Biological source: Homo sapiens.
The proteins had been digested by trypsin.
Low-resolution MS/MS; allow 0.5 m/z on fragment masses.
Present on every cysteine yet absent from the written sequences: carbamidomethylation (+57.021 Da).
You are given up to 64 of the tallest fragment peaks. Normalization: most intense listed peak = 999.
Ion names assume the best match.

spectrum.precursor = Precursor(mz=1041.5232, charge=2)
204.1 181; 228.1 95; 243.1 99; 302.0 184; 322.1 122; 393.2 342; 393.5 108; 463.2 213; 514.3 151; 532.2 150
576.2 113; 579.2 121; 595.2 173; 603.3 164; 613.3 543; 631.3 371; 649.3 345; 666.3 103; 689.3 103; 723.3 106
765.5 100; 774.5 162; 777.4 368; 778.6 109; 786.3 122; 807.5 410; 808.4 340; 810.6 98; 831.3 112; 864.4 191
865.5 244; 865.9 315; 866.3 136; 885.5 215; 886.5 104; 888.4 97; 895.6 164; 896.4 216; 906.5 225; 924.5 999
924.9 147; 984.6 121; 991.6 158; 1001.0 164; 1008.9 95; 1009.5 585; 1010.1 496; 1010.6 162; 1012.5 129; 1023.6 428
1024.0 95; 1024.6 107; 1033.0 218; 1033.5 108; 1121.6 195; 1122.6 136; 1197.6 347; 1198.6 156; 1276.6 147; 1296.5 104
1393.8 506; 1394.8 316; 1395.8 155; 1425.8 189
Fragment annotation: y4+ = 463.2, y5+ = 576.2, y6+ = 723.3, y8+ = 895.6, y9+ = 1009.5, y11+ = 1197.6, y12+ = 1296.5, y12++ = 649.3, y13+ = 1425.8, b3+ = 302.0, b7+ = 786.3, b8+ = 885.5, b15++ = 810.6, y9-H2O+ = 991.6, y14++ or y7-NH3+ = 777.4, b8+ iso1 = 886.5, y11+ iso1 = 1198.6
Top hit: SAE[Methyl]LNKEVSTNTAM[Oxidation]IQTSK [highly likely, 85%]
PTMs: methylation on E3 and oxidation on M14 | Elemental formula: C85H148N24O34S | Protein match: Keratin, type I cytoskeletal 13 (KRT13, P13646) | Protein positions: 300-318 | Taxon: Homo sapiens | Observed mass: 2081.032 Da | Residues the ladder does not order: S1-E3, L4-K6, S9-T10, T12-A13, Q16-K19